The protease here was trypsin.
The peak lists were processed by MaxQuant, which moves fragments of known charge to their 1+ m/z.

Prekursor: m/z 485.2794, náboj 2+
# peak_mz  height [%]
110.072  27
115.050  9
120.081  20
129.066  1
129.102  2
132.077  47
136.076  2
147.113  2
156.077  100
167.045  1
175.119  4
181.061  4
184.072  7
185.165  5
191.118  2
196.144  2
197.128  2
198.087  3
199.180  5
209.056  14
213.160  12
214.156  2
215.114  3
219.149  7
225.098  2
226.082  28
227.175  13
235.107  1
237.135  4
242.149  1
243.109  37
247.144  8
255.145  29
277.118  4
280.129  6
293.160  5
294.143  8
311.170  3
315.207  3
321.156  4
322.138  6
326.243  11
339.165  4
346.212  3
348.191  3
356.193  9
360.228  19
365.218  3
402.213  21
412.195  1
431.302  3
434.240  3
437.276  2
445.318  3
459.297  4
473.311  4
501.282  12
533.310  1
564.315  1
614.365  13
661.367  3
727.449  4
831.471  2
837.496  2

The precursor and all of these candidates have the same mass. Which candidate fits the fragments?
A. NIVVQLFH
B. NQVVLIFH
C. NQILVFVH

Best fit: C

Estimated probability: 0.99
What each peak is:
imm H 110.072
imm F 120.081
y1 156.077
internal LV-CO 185.165
internal IL-CO 199.180
internal LV 213.160
internal QI-CO 214.156
a2 215.114
internal VF-CO 219.149
b2-H2O 225.098
b2-NH3 226.082
internal IL 227.175
y2-H2O 237.135
internal QI 242.149
b2 243.109
internal VF 247.144
y2 255.145
internal ILV 326.243
b3-NH3 339.165
internal VFV 346.212
b3 356.193
internal LVF 360.228
y3 402.213
internal LVFV 459.297
internal ILVF 473.311
y4 501.282
y5 614.365
y6 727.449